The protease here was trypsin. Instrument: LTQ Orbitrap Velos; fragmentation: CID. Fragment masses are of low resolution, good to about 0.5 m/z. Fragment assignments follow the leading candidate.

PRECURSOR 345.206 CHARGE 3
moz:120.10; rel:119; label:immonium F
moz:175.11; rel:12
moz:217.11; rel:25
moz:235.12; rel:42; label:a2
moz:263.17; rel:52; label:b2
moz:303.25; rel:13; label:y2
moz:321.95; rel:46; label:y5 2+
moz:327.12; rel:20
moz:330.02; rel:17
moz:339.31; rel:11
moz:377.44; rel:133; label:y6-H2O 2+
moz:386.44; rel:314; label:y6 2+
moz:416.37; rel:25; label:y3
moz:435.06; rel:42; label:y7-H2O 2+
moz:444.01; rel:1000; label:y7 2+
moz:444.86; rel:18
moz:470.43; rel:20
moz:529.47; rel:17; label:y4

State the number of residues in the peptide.
A total of 8 residues.

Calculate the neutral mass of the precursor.
The expression (m/z − 1.00728) × 3 evaluates to 1032.596 Da.

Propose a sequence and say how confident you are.
FDEIILKR
Probability correct: 0.99

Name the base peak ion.
Peak m/z 444.01 -> y7 2+: the last 7 residues (DEIILKR), charge 2+.